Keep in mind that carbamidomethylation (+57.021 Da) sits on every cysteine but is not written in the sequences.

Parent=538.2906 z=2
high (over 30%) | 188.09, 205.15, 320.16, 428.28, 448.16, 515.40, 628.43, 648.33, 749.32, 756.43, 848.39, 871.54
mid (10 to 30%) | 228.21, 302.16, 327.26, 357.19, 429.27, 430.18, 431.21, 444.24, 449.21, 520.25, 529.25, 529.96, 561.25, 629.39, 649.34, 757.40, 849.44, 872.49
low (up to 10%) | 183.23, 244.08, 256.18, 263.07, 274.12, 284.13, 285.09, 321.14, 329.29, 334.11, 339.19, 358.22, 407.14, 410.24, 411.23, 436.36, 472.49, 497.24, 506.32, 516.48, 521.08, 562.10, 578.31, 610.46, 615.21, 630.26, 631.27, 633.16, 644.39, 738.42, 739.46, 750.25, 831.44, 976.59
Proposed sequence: VKVTSIQDW (90%)
Mods: none
Formula: C49H78N12O15
Precursor error: -4.0 ppm
Share of listed intensity explained: 81%
From protein: Haptoglobin (HP, P00738)
Location: 390-398
Protein's organism: Homo sapiens
Precursor neutral mass: 1074.567 Da
Residues the ladder does not order: none
Fragment matches: 205.15 -> y1; 228.21 -> b2; 302.16 -> y2-H2O; 320.16 -> y2; 327.26 -> b3; 410.24 -> b4-H2O; 428.28 -> b4; 429.27 -> b4 isotope; 430.18 -> y3-H2O; 448.16 -> y3; 449.21 -> y3 isotope; 497.24 -> b5-H2O; 515.40 -> b5; 516.48 -> b5 isotope; 529.25 -> precursor-H2O²⁺; 561.25 -> y4; 562.10 -> y4 isotope; 610.46 -> b6-H2O; 628.43 -> b6; 629.39 -> b6 isotope; 648.33 -> y5; 649.34 -> y5 isotope; 738.42 -> b7-H2O; 749.32 -> y6; 750.25 -> y6 isotope; 756.43 -> b7; 757.40 -> b7 isotope; 831.44 -> y7-NH3; 848.39 -> y7; 849.44 -> y7 isotope; 871.54 -> b8; 872.49 -> b8 isotope; 976.59 -> y8

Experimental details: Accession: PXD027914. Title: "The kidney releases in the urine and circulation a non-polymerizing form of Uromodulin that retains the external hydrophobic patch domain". The origin of the sample is Homo sapiens. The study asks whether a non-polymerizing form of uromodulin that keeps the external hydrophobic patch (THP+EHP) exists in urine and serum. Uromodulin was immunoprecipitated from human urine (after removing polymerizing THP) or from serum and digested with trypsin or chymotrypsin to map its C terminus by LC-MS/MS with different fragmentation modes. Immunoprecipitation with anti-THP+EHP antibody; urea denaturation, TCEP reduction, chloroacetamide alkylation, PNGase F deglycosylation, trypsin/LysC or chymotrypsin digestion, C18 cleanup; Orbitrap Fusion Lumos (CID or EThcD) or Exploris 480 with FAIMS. The sample: method: Orbitrap Fusion Lumos, chymotrypsin digest, CID. Digestion enzyme: chymotrypsin. Peptides were fragmented with CID. Fragment masses are of low resolution, good to about 0.5 m/z.